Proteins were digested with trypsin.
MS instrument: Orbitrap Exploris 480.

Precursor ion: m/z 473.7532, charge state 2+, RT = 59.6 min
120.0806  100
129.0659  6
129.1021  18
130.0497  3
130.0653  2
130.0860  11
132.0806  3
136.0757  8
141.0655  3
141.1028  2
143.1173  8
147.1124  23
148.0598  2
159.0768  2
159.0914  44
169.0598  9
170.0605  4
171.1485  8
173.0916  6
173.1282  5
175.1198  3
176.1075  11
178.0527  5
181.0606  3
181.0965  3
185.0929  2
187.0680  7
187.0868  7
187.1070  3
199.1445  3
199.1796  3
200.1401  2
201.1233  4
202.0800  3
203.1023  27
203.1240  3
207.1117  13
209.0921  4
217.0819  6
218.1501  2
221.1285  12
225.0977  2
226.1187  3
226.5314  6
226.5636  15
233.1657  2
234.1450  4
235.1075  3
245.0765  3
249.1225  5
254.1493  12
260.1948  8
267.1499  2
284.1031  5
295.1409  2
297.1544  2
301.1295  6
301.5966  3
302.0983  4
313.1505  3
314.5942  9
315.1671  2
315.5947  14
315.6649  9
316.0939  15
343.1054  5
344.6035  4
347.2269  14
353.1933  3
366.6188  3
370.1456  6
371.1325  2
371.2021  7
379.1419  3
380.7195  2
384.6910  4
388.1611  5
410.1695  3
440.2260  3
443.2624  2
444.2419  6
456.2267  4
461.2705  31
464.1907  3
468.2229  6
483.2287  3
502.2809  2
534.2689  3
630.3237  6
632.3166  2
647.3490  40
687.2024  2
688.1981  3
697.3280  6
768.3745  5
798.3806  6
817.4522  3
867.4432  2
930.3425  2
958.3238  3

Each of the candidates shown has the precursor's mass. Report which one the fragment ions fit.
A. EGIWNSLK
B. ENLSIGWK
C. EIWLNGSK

Choose A, EGIWNSLK.

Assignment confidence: near certain, 99%
Fragment matches:
imm W	159.09
y5	647.35
y4	461.27
y1	147.11
y1-H2O	129.10
y3	347.23
y1-NH3	130.09
y5-NH3++	315.66
b2-H2O	169.06
y2	260.19
b2	187.07
y4-NH3	444.24
b4-H2O	468.22
y5-NH3	630.32
internal WNS	388.16
y7	817.45
a2	159.08
y6++	380.72
internal NSL-H2O	297.15
y4-H2O	443.26
internal NSL	315.17